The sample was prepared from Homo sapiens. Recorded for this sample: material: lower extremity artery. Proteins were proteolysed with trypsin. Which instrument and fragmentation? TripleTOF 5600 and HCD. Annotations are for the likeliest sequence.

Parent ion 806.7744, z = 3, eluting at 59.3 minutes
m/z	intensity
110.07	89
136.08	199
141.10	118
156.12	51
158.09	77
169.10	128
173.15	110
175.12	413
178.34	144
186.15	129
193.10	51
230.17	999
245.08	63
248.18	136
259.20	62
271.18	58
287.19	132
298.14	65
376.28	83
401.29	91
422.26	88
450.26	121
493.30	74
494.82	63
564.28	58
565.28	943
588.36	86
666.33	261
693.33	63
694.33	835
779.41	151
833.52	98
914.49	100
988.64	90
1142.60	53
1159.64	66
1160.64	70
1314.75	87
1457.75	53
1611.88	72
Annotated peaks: 175.12 y1 +R, 401.29 y3 +IL, 988.64 y6 +K[TMT6plex]TE, 494.82 y6++, 1314.75 y9 +PND, 1611.88 y12 +PAE, 287.19 b1 +[TMT6plex]-G, 450.26 b2 +Y, 565.28 b3 +D, 694.33 b4 +E, 158.09 y1-NH3, 271.18 y2-NH3, 259.20 a1, 422.26 a2, 666.33 a4, 141.10 PA-CO internal, 169.10 PA internal, 245.08 DE internal, 298.14 PAE internal, 588.36 K[TMT6plex]TE internal, 914.49 PNDK[TMT6plex]TE internal, 136.08 imm(Y), 230.17 cleaved tag
Interpretation: [TMT6plex]-GYDEIPAEPNDK[TMT6plex]TEILR
Posterior probability: 99%
Mods: a TMT 6/10/11-plex tag on the N-terminus and a TMT 6/10/11-plex tag on K12
Chemical formula: C101[13C]8H174N24[15N]2O35
Calculated mass: 2417.2844 Da
Precursor mass error: +7.0 ppm
Intensity explained: 78%
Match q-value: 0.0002
Protein: Titin (TTN, Q8WZ42)
Organism: Homo sapiens
Residues whose order the peaks leave open: P6-E8, P9-D11, K12-E14